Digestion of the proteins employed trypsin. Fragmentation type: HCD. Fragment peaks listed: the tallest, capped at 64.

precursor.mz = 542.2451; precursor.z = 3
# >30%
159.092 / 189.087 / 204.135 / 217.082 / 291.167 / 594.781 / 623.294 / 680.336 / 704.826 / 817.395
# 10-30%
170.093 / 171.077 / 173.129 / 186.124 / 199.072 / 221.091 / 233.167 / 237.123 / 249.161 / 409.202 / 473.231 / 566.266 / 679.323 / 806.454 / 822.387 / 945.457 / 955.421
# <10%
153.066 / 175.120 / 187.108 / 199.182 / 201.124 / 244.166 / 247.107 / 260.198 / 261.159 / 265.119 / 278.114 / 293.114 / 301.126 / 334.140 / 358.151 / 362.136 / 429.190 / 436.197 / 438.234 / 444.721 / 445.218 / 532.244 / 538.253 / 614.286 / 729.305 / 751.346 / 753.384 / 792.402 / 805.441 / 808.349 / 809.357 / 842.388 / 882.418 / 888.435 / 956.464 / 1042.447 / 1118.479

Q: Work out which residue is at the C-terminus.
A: Lysine, K.

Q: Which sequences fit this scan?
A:
  DTYGGWGAHGGGAFSGK 0.99

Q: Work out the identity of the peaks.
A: 204.135 y(2), 291.167 y(3), 438.234 y(4), 680.336 y(8), 817.395 y(9), 409.202 y(9)++, 888.435 y(10), 444.721 y(10)++, 945.457 y(11), 473.231 y(11)++, 566.266 y(12)++, 594.781 y(13)++, 623.294 y(14)++, 704.826 y(15)++, 217.082 b(2), 186.124 y(2)-H2O, 187.108 y(2)-NH3, 614.286 y(14)-H2O++, 199.072 b(2)-H2O, 362.136 b(3)-H2O, 189.087 a(2), 221.091 int(YG), 237.123 int(TY-CO), 247.107 int(TY-H2O), 265.119 int(TY), 278.114 int(YGG), 358.151 int(GGWG), 159.092 imm W, 445.218 y(10)++ isotope

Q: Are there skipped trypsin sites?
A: It has none.